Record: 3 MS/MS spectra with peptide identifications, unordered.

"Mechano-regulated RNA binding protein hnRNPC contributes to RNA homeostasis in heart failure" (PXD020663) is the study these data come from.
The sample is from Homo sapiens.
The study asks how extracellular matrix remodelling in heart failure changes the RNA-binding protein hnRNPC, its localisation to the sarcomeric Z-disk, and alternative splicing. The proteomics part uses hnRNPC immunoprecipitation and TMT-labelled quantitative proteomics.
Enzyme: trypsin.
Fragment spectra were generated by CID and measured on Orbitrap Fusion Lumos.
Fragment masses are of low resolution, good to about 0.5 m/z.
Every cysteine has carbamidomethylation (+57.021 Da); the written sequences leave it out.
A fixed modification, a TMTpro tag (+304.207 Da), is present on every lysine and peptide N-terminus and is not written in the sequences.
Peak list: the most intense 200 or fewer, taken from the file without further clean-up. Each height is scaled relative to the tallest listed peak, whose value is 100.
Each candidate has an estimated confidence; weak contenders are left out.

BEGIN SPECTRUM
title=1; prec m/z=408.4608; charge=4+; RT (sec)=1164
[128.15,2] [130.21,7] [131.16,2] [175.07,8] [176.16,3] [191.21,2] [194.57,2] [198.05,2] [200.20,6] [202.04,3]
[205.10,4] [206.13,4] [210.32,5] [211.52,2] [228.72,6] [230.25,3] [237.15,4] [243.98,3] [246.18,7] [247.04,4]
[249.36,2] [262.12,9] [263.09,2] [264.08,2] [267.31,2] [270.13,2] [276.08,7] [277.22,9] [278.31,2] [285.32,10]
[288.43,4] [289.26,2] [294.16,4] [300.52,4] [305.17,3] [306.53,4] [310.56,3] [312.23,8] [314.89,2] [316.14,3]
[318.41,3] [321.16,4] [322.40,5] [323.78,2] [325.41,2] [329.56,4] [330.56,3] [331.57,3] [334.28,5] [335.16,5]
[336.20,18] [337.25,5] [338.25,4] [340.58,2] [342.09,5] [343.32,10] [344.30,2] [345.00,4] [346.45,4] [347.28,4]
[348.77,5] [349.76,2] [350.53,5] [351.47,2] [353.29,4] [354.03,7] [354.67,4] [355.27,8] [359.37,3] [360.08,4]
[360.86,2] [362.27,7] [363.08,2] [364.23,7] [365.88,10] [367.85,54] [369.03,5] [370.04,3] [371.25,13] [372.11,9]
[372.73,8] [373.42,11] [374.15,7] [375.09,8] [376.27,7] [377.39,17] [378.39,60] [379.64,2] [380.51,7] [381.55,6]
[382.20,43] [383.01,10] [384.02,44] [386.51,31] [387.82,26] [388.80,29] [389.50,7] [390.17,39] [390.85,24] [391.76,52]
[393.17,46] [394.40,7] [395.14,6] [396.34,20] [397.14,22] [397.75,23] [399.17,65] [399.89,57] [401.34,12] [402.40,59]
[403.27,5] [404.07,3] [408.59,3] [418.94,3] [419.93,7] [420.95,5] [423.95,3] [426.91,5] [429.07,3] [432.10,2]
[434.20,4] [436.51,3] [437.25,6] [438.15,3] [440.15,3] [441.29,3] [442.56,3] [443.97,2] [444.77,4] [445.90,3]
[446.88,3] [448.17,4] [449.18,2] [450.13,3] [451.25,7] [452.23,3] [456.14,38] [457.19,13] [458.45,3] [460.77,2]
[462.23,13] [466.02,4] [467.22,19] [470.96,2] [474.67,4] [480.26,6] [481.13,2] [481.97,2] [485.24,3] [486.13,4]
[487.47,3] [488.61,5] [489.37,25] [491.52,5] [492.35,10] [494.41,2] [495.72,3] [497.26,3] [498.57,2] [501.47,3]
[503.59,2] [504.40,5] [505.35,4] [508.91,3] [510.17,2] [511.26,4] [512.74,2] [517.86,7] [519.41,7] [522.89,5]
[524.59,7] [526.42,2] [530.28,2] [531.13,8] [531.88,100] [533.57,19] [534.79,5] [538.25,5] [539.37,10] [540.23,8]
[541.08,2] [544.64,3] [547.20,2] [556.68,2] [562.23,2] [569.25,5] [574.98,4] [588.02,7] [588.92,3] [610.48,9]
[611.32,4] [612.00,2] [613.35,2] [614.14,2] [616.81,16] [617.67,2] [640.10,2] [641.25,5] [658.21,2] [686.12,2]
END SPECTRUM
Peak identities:
262.12  y2
399.17  y3
456.14  y4
285.32  y5++
467.22  b5++
531.88  b6++
616.81  b8++
457.19  y4 isotope
First choice: DRNENEIGHSR
Estimated confidence: 90%
Runners-up: n/a
Intensity explained: 16%; Order not fixed by the main ion series: D1-N5, S10-R11

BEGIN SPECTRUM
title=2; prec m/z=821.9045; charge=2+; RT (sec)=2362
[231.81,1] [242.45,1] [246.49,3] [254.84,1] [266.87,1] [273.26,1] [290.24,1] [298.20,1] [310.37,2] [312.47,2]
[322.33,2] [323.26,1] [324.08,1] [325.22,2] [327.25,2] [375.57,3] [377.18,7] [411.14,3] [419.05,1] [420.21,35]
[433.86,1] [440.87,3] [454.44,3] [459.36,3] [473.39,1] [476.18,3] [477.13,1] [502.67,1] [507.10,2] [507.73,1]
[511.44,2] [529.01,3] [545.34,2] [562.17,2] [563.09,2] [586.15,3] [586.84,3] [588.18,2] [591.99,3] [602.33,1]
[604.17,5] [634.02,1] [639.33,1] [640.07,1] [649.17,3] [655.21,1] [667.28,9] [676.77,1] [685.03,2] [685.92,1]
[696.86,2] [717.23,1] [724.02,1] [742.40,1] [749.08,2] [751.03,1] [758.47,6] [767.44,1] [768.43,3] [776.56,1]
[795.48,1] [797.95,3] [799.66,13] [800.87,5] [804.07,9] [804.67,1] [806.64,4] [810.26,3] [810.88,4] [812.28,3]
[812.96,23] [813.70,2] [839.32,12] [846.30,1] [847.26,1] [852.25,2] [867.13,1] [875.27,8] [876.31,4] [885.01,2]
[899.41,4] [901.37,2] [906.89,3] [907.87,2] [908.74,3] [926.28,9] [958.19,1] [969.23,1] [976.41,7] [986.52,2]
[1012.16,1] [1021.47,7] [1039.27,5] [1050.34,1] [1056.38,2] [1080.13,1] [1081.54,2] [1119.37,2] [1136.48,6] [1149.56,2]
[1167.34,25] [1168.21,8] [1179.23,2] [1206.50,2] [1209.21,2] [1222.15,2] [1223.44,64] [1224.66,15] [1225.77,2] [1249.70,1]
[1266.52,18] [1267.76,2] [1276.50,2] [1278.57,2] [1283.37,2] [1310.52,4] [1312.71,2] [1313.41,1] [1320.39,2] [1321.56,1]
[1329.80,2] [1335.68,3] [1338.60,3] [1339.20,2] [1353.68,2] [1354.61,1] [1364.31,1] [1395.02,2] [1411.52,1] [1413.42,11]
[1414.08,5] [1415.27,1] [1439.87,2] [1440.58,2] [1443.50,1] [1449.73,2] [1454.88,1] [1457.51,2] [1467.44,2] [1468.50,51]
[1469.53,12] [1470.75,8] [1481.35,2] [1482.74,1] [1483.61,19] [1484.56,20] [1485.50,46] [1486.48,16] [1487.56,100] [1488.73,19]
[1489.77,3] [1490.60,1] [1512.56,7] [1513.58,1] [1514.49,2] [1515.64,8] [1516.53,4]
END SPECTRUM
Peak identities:
377.18  y3
476.18  y4
604.17  y5
804.07  y7
875.27  y8
976.41  y9
1136.48  y10
1223.44  y11
420.21  b1
507.10  b2
667.28  b3
768.43  b4
839.32  b5
926.28  b6
1039.27  b7
1167.34  b8
1266.52  b9
1468.50  b11
586.15  y5-H2O
1206.50  y11-NH3
649.17  b3-H2O
1021.47  b7-H2O
1335.68  b10-H2O
812.96  p-H2O++
477.13  y4 isotope
876.31  y8 isotope
1168.21  b8 isotope
1469.53  b11 isotope
First choice: DSCTASLQVSDR
Estimated confidence: 99%
Runners-up: n/a
Intensity explained: 41%; Order not fixed by the main ion series: S10-D11

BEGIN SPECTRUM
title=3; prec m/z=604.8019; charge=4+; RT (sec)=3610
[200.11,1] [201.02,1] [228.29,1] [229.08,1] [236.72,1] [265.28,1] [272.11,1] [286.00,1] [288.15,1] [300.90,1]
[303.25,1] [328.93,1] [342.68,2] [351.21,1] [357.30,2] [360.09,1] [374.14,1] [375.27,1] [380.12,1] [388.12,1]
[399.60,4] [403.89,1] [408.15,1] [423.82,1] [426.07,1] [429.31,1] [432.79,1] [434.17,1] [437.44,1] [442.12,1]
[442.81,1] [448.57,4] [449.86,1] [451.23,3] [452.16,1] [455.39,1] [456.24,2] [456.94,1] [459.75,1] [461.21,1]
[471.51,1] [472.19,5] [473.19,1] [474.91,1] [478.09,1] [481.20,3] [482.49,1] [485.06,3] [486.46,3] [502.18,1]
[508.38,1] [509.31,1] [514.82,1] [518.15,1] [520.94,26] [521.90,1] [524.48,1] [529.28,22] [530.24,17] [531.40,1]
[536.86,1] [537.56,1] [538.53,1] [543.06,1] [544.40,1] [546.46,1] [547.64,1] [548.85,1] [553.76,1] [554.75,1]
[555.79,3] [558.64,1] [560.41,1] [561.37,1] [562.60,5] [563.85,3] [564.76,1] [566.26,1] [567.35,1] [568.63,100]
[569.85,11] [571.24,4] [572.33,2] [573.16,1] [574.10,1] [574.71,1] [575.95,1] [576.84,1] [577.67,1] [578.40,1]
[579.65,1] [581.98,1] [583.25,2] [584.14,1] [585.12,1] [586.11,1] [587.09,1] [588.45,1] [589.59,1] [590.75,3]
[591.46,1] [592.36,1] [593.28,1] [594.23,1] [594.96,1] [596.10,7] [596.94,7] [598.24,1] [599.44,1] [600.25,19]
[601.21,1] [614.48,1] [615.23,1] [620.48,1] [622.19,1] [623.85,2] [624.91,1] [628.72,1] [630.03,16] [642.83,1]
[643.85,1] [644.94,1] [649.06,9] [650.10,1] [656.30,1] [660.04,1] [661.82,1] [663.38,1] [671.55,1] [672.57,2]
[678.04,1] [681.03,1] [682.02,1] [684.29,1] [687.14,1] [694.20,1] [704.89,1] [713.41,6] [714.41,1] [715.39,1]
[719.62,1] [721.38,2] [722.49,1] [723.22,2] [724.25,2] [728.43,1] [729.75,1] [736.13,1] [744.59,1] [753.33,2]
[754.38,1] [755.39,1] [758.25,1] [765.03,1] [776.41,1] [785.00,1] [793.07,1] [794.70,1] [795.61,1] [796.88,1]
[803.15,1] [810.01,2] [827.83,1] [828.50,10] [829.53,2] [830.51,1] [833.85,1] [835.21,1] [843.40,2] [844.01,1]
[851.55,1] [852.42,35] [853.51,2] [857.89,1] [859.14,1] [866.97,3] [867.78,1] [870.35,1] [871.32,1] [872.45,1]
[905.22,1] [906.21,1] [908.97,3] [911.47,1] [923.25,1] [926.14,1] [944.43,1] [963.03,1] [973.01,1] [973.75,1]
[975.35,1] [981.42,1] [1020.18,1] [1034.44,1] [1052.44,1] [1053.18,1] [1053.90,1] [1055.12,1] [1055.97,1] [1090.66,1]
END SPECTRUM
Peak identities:
472.19  y4
600.25  y5
713.41  y6
828.50  y7
852.42  b14++
908.97  b15++
583.25  y5-NH3
520.94  b2 or b8++
473.19  y4 isotope
584.14  y5-NH3 isotope
601.21  y5 isotope
714.41  y6 isotope
829.53  y7 isotope
First choice: DTTSSSSADSTIMDIQVPTR
Estimated confidence: 90%
Runners-up: n/a
Intensity explained: 25%; Order not fixed by the main ion series: D1-M13, V17-R20